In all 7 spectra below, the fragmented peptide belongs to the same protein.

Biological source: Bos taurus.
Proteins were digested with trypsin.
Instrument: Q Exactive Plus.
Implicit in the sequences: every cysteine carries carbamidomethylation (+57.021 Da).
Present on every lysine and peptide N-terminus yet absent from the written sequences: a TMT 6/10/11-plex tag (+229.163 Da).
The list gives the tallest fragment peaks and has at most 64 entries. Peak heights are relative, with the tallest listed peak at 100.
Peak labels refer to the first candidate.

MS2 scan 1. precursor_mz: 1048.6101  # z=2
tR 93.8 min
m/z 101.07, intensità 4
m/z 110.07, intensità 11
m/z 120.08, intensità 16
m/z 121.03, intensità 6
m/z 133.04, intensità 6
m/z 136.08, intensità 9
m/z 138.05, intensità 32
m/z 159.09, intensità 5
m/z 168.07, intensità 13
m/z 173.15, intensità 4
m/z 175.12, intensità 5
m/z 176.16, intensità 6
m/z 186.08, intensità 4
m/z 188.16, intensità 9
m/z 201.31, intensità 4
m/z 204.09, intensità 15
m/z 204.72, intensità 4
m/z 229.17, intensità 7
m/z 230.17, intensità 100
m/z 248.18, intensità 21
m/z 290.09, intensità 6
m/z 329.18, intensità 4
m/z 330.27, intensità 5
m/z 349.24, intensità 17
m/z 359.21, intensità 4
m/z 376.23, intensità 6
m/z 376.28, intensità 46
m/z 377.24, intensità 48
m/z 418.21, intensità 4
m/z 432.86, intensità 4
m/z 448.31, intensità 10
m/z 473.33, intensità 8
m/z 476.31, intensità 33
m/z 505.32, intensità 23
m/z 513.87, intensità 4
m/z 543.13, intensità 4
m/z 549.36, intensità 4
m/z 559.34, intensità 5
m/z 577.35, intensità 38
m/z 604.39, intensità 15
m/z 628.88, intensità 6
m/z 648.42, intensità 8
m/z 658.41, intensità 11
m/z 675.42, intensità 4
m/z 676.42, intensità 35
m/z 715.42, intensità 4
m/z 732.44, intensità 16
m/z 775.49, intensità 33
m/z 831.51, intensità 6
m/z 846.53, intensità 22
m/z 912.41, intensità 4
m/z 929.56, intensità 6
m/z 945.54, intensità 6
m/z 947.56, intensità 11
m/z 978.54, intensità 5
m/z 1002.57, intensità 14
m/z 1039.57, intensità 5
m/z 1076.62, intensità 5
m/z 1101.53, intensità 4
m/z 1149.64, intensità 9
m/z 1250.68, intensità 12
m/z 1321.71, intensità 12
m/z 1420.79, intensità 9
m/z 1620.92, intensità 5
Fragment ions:
  376.28 y1
  505.32 y2
  604.39 y3
  732.44 y4
  831.51 y5
  945.54 y6
  1002.57 y7
  1149.64 y8
  1250.68 y9
  1321.71 y10
  1420.79 y11
  1620.92 y13
  377.24 b1
  476.31 b2
  577.35 b3
  676.42 b4
  775.49 b5
  846.53 b6
  947.56 b7
  715.42 y4-NH3
  559.34 b3-H2O
  658.41 b4-H2O
  929.56 b7-H2O
  1076.62 b8-H2O
  349.24 a1
  448.31 a2
  549.36 a3
  648.42 a4
  418.21 int(FGNV)
  101.07 imm. Q
  120.08 imm. F
  230.17 tag ion
Proposed sequence: FVTVVATFGNVQVEK [99%]

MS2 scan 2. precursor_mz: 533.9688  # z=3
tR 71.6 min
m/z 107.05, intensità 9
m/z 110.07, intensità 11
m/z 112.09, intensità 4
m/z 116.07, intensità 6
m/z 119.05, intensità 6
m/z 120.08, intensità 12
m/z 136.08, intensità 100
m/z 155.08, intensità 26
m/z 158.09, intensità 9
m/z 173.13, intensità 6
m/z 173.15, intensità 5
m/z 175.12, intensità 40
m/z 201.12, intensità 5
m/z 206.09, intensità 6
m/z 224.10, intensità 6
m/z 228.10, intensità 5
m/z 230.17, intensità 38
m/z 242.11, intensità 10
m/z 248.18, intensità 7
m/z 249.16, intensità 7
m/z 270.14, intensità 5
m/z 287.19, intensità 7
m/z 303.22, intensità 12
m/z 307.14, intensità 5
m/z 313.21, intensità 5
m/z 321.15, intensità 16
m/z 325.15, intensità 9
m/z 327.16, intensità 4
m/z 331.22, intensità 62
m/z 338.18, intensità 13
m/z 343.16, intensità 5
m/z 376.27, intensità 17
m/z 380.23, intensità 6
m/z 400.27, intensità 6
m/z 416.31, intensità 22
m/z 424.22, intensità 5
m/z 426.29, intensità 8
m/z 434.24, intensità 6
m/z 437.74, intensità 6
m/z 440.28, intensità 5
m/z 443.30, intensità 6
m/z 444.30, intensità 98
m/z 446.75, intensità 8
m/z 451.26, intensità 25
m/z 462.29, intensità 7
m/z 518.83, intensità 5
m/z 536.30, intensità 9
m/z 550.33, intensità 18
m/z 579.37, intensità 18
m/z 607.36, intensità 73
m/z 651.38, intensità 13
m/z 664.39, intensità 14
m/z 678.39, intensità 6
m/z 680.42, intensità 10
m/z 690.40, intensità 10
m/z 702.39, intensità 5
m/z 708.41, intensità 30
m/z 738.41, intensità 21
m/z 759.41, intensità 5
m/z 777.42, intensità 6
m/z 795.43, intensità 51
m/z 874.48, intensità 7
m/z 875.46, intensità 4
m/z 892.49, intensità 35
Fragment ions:
  175.12 y1
  338.18 y2
  451.26 y3
  550.33 y4
  651.38 y5
  738.41 y6
  795.43 y7
  892.49 y8
  446.75 y8++
  331.22 b1
  444.30 b2
  607.36 b3
  708.41 b4
  158.09 y1-NH3
  321.15 y2-NH3
  434.24 y3-NH3
  777.42 y7-H2O
  874.48 y8-H2O
  875.46 y8-NH3
  437.74 y8-H2O++
  426.29 b2-H2O
  690.40 b4-H2O
  303.22 a1
  416.31 a2
  579.37 a3
  680.42 a4
  155.08 int(PG)
  173.13 int(TV-CO)
  201.12 int(TV)
  224.10 int(PGS-H2O)
  242.11 int(PGS)
  343.16 int(TPGS)
  112.09 imm. R-NH3
  136.08 imm. Y
  230.17 tag ion
Proposed sequence: TIYTPGSTVLYR [99%]

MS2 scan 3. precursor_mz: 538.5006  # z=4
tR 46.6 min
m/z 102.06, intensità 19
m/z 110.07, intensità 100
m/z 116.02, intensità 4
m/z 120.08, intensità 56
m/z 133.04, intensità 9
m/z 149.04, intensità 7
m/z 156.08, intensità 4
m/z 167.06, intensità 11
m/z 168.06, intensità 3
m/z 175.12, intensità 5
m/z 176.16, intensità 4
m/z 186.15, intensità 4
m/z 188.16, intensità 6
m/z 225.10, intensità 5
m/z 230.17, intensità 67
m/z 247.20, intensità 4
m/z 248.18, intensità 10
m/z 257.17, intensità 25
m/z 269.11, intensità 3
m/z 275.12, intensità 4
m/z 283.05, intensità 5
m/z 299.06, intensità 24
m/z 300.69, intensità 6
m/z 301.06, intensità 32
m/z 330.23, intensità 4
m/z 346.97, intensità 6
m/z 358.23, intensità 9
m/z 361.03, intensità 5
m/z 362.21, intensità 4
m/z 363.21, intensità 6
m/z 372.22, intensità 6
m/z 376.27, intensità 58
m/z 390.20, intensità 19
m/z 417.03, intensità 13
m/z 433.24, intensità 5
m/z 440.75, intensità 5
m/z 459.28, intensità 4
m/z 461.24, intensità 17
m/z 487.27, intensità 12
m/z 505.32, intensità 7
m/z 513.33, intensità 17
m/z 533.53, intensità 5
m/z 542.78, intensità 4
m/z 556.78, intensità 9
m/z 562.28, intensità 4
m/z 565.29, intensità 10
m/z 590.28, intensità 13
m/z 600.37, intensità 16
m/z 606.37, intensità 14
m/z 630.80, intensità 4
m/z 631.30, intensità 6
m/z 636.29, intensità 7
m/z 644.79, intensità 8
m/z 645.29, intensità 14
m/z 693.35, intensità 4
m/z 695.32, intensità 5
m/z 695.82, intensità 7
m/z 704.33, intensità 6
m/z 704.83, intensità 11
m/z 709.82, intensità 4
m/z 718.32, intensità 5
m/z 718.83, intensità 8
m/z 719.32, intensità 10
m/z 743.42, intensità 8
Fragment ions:
  376.27 y1
  505.32 y2
  606.37 y3
  743.42 y4
  372.22 y4++
  440.75 y5++
  390.20 b1
  461.24 b2
  590.28 b3
  719.32 b4
  363.21 y4-H2O++
  362.21 a1
  433.24 a2
  269.11 int(MH)
  275.12 int(HH)
  102.06 imm. E
  110.07 imm. H
  120.08 imm. F
  133.04 imm. C(cam)
  230.17 tag ion
Proposed sequence: CAEENCFMHHTEK [99%]

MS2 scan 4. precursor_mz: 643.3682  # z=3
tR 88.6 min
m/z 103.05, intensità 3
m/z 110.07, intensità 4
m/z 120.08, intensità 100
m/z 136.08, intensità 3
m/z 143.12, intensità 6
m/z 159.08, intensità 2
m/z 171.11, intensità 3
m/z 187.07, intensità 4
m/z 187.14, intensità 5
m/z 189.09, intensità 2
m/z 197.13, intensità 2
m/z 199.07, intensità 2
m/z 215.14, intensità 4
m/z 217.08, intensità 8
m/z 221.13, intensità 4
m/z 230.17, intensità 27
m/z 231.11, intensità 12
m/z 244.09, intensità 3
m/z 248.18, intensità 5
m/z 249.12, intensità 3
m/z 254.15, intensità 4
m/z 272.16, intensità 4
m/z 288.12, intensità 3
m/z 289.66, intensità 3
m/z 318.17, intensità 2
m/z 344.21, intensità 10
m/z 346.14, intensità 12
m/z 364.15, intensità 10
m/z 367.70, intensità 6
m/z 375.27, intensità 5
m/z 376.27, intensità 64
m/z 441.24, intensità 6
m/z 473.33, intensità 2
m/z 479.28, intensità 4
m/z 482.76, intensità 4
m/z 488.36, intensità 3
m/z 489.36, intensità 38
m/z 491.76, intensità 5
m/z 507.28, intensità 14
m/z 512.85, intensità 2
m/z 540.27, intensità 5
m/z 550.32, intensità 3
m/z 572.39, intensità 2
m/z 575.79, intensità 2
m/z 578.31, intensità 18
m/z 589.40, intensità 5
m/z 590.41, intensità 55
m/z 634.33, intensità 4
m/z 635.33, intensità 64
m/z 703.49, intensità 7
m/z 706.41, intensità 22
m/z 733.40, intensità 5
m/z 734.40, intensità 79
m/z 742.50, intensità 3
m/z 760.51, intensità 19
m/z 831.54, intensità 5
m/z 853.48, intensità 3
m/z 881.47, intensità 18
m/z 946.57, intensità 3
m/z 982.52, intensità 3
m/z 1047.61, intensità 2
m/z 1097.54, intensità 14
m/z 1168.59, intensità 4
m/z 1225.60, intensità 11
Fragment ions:
  376.27 y1
  489.36 y2
  590.41 y3
  703.49 y4
  760.51 y5
  831.54 y6
  946.57 y7
  344.21 b1
  507.28 b2
  578.31 b3
  635.33 b4
  734.40 b5
  881.47 b6
  982.52 b7
  1097.54 b8
  1168.59 b9
  1225.60 b10
  572.39 y3-H2O
  742.50 y5-H2O
  479.28 a2
  550.32 a3
  706.41 a5
  853.48 a6
  143.12 int(GL-CO)
  159.08 int(DA-CO)
  171.11 int(GL)
  187.07 int(DA)
  187.14 int(LT-CO)
  189.09 int(TD-CO)
  197.13 int(LT-H2O)
  199.07 int(TD-H2O)
  215.14 int(LT)
  217.08 int(TD)
  221.13 int(FT-CO)
  231.11 int(FT-H2O)
  244.09 int(DAG)
  249.12 int(FT)
  254.15 int(GLT-H2O)
  272.16 int(GLT)
  288.12 int(TDA)
  346.14 int(FTD-H2O)
  364.15 int(FTD)
  120.08 imm. F
  136.08 imm. Y
  230.17 tag ion
Proposed sequence: NYAGVFTDAGLTLK [99%]

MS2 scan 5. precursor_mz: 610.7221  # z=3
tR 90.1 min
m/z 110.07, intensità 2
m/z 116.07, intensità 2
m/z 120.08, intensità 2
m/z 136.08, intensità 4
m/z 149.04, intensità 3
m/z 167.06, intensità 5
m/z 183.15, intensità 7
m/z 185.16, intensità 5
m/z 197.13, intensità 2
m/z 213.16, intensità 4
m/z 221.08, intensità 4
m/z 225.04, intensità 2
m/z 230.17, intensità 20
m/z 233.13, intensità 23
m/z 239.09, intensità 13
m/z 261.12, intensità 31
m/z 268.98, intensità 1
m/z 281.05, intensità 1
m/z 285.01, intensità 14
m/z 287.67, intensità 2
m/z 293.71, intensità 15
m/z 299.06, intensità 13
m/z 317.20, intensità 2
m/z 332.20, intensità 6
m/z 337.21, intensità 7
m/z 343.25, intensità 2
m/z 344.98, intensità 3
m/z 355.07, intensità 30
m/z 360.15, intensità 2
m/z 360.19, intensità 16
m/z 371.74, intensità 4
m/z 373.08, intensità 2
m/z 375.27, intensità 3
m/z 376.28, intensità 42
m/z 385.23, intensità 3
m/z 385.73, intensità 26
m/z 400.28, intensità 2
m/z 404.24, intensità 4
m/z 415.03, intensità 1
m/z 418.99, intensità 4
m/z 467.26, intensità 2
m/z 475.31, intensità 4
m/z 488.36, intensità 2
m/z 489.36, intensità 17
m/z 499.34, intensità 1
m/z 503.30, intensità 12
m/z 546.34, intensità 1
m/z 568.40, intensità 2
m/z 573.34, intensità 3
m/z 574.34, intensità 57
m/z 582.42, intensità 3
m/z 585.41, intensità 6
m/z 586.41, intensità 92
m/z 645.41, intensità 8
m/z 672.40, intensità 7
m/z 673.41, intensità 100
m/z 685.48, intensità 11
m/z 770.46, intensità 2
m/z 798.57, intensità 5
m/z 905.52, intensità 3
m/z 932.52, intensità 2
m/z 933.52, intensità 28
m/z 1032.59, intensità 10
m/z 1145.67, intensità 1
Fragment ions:
  376.28 y1
  489.36 y2
  586.41 y3
  293.71 y3++
  685.48 y4
  798.57 y5
  317.20 b1
  404.24 b2
  503.30 b3
  574.34 b4
  673.41 b5
  770.46 b6
  933.52 b7
  1032.59 b8
  1145.67 b9
  568.40 y3-H2O
  475.31 a3
  546.34 a4
  645.41 a5
  185.16 int(VI-CO)
  197.13 int(VP)
  213.16 int(VI)
  233.13 int(PY-CO)
  261.12 int(PY)
  360.19 int(VPY)
  136.08 imm. Y
  230.17 tag ion
Proposed sequence: SSVAVPYVIVPLK [99%]

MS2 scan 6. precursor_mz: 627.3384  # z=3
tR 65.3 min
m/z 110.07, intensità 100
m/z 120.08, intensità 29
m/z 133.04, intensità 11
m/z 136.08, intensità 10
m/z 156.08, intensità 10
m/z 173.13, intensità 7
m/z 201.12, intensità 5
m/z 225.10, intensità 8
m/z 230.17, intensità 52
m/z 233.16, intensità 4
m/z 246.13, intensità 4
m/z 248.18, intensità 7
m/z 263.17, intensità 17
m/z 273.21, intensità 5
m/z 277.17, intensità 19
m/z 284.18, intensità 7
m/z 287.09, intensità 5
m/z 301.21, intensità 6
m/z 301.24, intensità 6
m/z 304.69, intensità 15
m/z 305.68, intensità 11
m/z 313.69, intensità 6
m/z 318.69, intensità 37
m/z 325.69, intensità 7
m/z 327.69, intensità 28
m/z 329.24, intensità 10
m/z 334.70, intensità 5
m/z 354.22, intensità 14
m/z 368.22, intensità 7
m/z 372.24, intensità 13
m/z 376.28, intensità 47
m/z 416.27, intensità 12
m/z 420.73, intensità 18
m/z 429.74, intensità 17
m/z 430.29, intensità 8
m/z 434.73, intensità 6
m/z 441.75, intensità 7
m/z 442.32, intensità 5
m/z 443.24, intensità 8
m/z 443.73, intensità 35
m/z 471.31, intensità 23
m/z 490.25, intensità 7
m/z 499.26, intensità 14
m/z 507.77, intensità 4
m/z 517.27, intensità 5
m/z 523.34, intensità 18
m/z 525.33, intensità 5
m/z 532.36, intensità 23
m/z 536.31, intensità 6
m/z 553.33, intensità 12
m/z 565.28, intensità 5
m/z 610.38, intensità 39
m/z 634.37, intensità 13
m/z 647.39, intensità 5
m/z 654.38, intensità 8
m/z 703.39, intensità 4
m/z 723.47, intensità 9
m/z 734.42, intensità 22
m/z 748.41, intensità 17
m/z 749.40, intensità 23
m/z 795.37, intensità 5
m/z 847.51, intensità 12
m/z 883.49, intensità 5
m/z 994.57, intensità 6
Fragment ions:
  376.28 y1
  523.34 y2
  610.38 y3
  723.47 y4
  883.49 y5
  329.24 b1
  416.27 b2
  553.33 b3
  277.17 b3++
  654.38 b4
  327.69 b4++
  441.75 b6++
  499.26 b7++
  318.69 b4-H2O++
  368.22 b5-H2O++
  490.25 b7-H2O++
  301.24 a1
  525.33 a3
  173.13 int(TV-CO)
  201.12 int(TV)
  225.10 int(SH)
  110.07 imm. H
  120.08 imm. F
  133.04 imm. C(cam)
  230.17 tag ion
Proposed sequence: VSHTVEDCLSFK [99%]
Looks chimeric with: AAVYNHFISDGVK, charge 3, m/z 627.02; its peaks: b2 372.24, b3 471.31, y3 532.36, b4 634.37, y4 647.39, y5 734.42, b5 748.41, y6 847.51, y7 994.57

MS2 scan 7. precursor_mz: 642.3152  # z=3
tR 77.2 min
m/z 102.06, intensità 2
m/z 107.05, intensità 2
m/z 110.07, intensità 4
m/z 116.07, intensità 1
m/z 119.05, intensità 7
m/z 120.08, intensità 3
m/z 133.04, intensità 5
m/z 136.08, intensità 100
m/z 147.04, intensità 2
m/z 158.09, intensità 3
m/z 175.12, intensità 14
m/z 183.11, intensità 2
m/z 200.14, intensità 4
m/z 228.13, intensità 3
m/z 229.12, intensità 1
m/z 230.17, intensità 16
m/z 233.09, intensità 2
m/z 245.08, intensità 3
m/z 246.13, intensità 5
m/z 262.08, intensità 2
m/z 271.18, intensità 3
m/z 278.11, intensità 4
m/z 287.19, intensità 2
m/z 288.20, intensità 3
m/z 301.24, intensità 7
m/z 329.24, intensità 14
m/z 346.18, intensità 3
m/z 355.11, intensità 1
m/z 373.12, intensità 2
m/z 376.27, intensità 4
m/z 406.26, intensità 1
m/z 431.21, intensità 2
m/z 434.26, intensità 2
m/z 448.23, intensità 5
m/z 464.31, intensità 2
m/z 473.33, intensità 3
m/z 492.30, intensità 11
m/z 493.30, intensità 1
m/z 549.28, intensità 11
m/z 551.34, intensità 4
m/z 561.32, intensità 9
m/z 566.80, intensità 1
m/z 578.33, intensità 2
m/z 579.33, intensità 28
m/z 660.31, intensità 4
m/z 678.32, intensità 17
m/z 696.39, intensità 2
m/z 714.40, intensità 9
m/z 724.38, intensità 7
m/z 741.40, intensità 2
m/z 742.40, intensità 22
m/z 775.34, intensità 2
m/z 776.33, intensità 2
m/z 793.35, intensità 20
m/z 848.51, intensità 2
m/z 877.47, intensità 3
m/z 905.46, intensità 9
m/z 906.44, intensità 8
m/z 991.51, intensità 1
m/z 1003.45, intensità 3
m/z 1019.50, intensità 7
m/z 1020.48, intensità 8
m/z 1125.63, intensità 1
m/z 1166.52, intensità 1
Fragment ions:
  175.12 y1
  288.20 y2
  448.23 y3
  549.28 y4
  678.32 y5
  793.35 y6
  906.44 y7
  1020.48 y8
  329.24 b1
  492.30 b2
  579.33 b3
  742.40 b4
  905.46 b5
  1019.50 b6
  158.09 y1-NH3
  271.18 y2-NH3
  431.21 y3-NH3
  660.31 y5-H2O
  775.34 y6-H2O
  776.33 y6-NH3
  1003.45 y8-NH3
  1166.52 y9-NH3
  561.32 b3-H2O
  724.38 b4-H2O
  301.24 a1
  464.31 a2
  551.34 a3
  714.40 a4
  877.47 a5
  200.14 int(NL-CO)
  228.13 int(NL)
  229.12 int(LD)
  245.08 int(DE)
  262.08 int(TC)
  278.11 int(YN)
  102.06 imm. E
  133.04 imm. C(cam)
  136.08 imm. Y
  230.17 tag ion
Proposed sequence: VYSYYNLDETCIR [99%]

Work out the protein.
Complement C3 (C3, Q2UVX4).